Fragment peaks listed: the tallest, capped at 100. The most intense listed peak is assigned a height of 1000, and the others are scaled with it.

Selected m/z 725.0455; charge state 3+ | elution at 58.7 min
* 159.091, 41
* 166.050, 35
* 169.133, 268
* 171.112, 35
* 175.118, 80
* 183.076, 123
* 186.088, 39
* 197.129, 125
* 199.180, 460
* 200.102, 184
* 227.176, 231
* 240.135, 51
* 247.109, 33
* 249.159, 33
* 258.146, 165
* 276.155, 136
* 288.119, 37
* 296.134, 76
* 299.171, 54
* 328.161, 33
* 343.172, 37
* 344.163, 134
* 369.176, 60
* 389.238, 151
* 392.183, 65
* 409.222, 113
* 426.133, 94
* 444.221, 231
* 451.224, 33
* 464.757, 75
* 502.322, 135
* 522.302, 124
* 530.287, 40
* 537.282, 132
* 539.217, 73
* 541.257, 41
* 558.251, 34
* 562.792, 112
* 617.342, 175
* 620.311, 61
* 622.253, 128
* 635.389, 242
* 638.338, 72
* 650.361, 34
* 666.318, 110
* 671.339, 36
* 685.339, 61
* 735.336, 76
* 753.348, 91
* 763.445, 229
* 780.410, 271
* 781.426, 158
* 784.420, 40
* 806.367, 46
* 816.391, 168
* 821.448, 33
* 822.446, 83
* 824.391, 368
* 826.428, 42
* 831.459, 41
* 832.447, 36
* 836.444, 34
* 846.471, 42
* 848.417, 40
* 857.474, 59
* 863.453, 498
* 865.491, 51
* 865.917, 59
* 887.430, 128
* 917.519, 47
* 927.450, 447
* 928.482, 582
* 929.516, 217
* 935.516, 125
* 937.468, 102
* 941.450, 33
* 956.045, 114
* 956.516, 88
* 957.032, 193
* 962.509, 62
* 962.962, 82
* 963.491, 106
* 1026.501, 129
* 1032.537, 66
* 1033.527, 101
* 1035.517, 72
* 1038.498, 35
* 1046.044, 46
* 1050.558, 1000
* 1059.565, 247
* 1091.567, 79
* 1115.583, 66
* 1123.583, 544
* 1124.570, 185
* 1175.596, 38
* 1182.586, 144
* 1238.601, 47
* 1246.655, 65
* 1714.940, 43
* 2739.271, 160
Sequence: LLASHLQTADPVM[Oxidation]YDIIEK
Posterior probability: 99%
Chemical formula: C97H157N23O31S; Mass error: +0.5 ppm; Matched intensity: 50%; Bonds covered: 13 of 18; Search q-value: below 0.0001; Protein match: Serine hydroxymethyltransferase (SMACR_07643, A0A8S8ZYD5); Protein's organism: Sordaria macrospora
Ions assigned:
mz,ion
1050.558,b10
1123.583,y9
863.453,y7-CH4SO
199.180,a2
927.450,y7
780.410,y6
1059.565,y9-CH4SO
635.389,b6
227.176,b2
763.445,b7
617.342,y5
258.146,y2-H2O
389.238,y3
276.155,y2
502.322,y4
344.163,int(PVM[Oxidation])
1026.501,y8
622.253,int(PVM[Oxidation]YD)
935.516,b9
522.302,b5
1033.527,b10-NH3
426.133,int(M[Oxidation]YD)
296.134,int(ASH)
735.336,int(PVM[Oxidation]YDI)
539.217,int(M[Oxidation]YDI)
1032.537,b10-H2O
392.183,int(YDI)
1246.655,b12
917.519,b9-H2O
1238.601,y10
826.428,y14++
846.471,b8-H2O
288.119,int(TAD)

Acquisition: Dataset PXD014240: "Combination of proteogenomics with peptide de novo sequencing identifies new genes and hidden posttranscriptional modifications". The sample comes from Sordaria macrospora. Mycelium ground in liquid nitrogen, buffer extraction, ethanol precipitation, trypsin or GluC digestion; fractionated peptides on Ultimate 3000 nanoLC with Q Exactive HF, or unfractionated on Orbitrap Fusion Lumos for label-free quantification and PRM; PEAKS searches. Conditions of this sample: strain: R19027 (wild type); genotype: wild type; genome: PRJNA391581; material: mycelium; time: 7 days; medium: BMM liquid medium; method: trypsin digestion, pH 8. The protein sample was treated with trypsin for digestion.